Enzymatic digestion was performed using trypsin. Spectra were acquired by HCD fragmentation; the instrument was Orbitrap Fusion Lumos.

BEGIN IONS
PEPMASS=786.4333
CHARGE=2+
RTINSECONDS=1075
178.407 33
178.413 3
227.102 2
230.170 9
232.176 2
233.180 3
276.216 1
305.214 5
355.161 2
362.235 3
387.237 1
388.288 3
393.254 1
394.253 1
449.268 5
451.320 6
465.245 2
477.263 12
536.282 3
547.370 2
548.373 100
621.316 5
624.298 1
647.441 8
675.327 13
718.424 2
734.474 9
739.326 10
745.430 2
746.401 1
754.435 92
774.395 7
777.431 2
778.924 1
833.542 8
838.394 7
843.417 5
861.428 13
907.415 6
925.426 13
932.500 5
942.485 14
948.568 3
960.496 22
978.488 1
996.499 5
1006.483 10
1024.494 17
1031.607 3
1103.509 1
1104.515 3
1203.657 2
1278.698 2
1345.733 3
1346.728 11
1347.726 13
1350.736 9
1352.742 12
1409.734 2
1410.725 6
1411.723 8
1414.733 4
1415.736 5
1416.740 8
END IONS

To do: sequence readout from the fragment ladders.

The neutral mass calculated from the precursor m/z 786.4333 and charge 2+ is 1570.852 Da.

y-ion series, C-terminus onward, starting at 19.018 (water plus a proton):
y1 451.320: +432.302 = K(+304.21)
y2 548.373: +97.053 = P
y3 647.441: +99.068 = V
y4 734.474: +87.033 = S
y5 833.542: +99.068 = V
y6 948.568: +115.026 = D
Subtract the last y ion from the whole peptide (MH+): 623.29 = an unresolved gap

b ladder, read from the N-terminal end, beginning with a proton (1.007):
b1 362.235: +361.228 = G with the terminal +304.21
b2 477.263: +115.028 = D
b3 624.298: +147.035 = M(+15.99)
b4 739.326: +115.028 = D
b5 838.394: +99.068 = V
b6 925.426: +87.032 = S
b7 1024.494: +99.068 = V
The last b ion falls 529.35 short of MH+ minus water, which corresponds to possibly K(+304.21) + P

So the match is [+304.2071]-GDM[+15.9949]DVSVPK[+304.2071], and its mass works out to 1570.852 Da.

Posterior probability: 99%
Fragment assignments: {"whole tag": 305.214, "b1": 362.235, "a2": 449.268, "y1": 451.320, "b2": 477.263, "y2": 548.373, "b3": 624.298, "y3": 647.441, "b4-CH4SO": 675.327, "y4": 734.474, "b4": 739.326, "parent-CH4SO++": 754.435, "b5-CH4SO": 774.395, "parent-H2O++": 777.431, "y5": 833.542, "b5": 838.394, "b6-CH4SO": 861.428, "b6-H2O": 907.415, "b6": 925.426, "y6": 948.568, "b7-CH4SO": 960.496, "a7": 996.499, "b7-H2O": 1006.483, "b7": 1024.494, "y7-CH4SO": 1031.607}